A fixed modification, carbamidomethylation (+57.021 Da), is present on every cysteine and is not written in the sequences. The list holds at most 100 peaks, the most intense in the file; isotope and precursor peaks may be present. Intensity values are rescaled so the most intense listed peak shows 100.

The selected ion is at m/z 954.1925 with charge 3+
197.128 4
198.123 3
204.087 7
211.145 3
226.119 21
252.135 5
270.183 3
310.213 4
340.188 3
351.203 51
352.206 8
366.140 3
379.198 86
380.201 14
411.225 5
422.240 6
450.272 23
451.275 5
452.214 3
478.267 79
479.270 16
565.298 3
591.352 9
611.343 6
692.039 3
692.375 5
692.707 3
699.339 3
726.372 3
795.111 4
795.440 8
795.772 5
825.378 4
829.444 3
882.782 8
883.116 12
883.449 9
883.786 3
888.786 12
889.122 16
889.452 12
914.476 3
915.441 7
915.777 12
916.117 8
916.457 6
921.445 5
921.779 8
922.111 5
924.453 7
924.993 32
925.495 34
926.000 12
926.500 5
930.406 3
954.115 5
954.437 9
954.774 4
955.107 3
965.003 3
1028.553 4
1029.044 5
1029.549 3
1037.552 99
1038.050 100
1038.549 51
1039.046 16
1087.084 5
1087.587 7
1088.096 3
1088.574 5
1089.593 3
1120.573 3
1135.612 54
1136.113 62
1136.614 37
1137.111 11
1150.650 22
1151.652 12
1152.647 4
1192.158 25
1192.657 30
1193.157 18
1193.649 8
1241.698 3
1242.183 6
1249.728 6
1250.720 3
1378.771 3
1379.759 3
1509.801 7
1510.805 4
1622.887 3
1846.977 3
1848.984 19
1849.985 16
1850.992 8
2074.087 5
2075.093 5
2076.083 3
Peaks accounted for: {"197.13": "internal PV", "198.12": "internal PQ-CO", "211.15": "internal LP", "226.12": "internal PQ", "252.14": "a3", "270.18": "internal AVV", "310.21": "internal VLP", "340.19": "internal PEI", "351.20": "a4", "352.21": "a4 iso1", "379.20": "b4", "380.20": "b4 iso1", "411.23": "y3", "422.24": "internal PVPQ", "450.27": "a5", "451.28": "a5 iso1", "452.21": "internal PQPE", "478.27": "b5", "479.27": "b5 iso1", "565.30": "internal PQPEI", "591.35": "b6", "611.34": "y5", "699.34": "internal PEIMEV", "726.37": "y6", "924.99": "y16++", "925.50": "y16++ iso1", "926.00": "y16++ iso2", "926.50": "y16++ iso3", "1028.55": "y18-H2O++", "1037.55": "y18++", "1038.05": "y18++ iso1", "1038.55": "y18++ iso2", "1039.05": "y18++ iso3", "1087.08": "y19++", "1087.59": "y19++ iso1", "1088.10": "y19++ iso2", "1135.61": "y20++", "1136.11": "y20++ iso1", "1136.61": "y20++ iso2", "1137.11": "y20++ iso3", "1150.65": "y10", "1151.65": "y10 iso1", "1152.65": "y10 iso2", "1192.16": "y21++", "1192.66": "y21++ iso1", "1193.16": "y21++ iso2", "1193.65": "y21++ iso3", "1241.70": "y22++", "1249.73": "y11", "1378.77": "y12", "1509.80": "y13", "1510.81": "y13 iso1", "1622.89": "y14", "1848.98": "y16", "1849.99": "y16 iso1", "1850.99": "y16 iso2", "2074.09": "y18", "2075.09": "y18 iso1", "2076.08": "y18 iso2"}
Assignment: [-17.0265]-QPAVVLPVPQPEIMEVPKAKDTVYTK - firm
Monoisotopic mass: 2859.5456 Da
Mass error: +3.5 ppm
Matched intensity: 82%
Measured neutral mass: 2859.556 Da

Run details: The sample analysed here came from Homo sapiens. Recorded for this sample: material: breast milk. Tandem mass spectra were obtained by HCD.